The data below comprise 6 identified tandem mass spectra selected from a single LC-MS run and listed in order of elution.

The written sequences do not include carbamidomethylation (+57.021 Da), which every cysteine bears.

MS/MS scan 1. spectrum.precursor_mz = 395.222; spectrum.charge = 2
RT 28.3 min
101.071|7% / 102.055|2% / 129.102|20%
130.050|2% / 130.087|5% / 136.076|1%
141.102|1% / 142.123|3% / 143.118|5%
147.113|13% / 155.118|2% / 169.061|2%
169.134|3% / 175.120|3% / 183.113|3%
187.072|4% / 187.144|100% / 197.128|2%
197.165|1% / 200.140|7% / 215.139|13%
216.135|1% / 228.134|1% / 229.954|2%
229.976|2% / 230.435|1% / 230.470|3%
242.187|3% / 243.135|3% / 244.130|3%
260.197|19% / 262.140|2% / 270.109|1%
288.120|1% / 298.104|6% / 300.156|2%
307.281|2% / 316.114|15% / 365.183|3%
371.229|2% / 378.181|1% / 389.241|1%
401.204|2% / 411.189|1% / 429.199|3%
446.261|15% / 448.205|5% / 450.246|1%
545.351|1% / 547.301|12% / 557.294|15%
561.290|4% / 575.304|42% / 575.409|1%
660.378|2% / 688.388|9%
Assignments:
187.144	a2
575.304	y5
129.102	y1-H2O
260.197	y2
557.294	y5-H2O
316.114	int EGE
446.261	y4
147.113	y1
215.139	b2
688.388	y6
298.104	int EGE-H2O
130.087	y1-NH3
187.072	int EG
243.135	int LE
242.187	y2-H2O
429.199	int LEGE
169.061	int EG-H2O
102.055	imm(E)
371.229	y3-H2O
197.128	b2-H2O
300.156	int LEG
401.204	b4
389.241	y3
First choice: TLEGELK (high, 99%)

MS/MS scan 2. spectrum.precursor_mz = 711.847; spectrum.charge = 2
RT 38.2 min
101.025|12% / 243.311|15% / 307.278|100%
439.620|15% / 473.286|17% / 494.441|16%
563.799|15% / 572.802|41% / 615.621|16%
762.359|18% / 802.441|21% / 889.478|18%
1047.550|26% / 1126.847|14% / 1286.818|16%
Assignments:
572.802	y11^2
1047.550	y10
802.441	y7
889.478	y8
473.286	y4
563.799	y11-H2O^2
First choice: YDPGTSSLELQGR (fairly high, 90%)

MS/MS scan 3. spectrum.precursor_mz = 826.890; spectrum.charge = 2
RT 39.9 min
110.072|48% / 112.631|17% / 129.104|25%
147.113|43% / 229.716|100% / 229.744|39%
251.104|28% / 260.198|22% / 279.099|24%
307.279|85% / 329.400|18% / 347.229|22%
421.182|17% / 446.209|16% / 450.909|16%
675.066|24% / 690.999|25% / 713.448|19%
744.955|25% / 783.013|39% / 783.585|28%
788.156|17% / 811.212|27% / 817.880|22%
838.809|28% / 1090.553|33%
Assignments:
110.072	imm(H)
147.113	y1
1090.553	y10
251.104	a2
129.104	y1-H2O
279.099	b2
260.198	y2
817.880	p-H2O^2
347.229	y3
First choice: DYFHGHSFESVSLK (fairly high, 90%)

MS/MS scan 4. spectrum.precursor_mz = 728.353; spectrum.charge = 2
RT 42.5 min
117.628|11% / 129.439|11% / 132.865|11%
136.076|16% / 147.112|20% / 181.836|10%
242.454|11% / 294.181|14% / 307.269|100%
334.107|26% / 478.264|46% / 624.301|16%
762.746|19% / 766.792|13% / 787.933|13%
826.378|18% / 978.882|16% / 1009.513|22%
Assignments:
478.264	y4
334.107	b3
1009.513	y9
147.112	y1
294.181	y2
First choice: GEM(+15.99)ITITTDPSFK (fairly high, 90%)

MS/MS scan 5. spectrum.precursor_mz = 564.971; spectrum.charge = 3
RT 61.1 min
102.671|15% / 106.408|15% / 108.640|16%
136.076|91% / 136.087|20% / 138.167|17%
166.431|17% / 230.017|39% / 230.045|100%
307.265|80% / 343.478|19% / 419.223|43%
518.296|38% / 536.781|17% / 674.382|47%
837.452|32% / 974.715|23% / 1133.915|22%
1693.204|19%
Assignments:
136.076	imm(Y)
674.382	y8
419.223	y5
518.296	y6
837.452	y9
First choice: LNDLWTLYGVVSGGAK (fairly high, 90%)

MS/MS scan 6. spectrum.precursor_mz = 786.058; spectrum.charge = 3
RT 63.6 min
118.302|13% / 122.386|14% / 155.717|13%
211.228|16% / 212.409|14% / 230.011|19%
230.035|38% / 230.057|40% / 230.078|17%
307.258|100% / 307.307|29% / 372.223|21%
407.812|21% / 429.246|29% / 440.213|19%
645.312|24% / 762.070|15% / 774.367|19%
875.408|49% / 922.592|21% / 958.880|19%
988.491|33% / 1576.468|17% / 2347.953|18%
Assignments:
875.408	y8
988.491	y9
429.246	y4
645.312	y6
372.223	y3
440.213	b4-H2O
774.367	y7
First choice: EQSLYFTSVVDVLTEESGPQK (fairly high, 90%)

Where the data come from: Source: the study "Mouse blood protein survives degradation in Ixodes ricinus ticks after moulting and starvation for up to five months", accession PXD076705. The sample was taken from Ixodes ricinus. Pooled ticks were crushed in PBS with protease inhibitor, then reduced, alkylated and cleaned by SP3. Trypsin/Lys-C digest; nano C18 LC with a 66 min gradient; Q Exactive data-dependent acquisition, top 12. Sample conditions: material: whole tick protein extract (pooled ticks). Proteins were proteolysed with trypsin. Fragmentation was carried out by HCD, with Q Exactive HF as the instrument.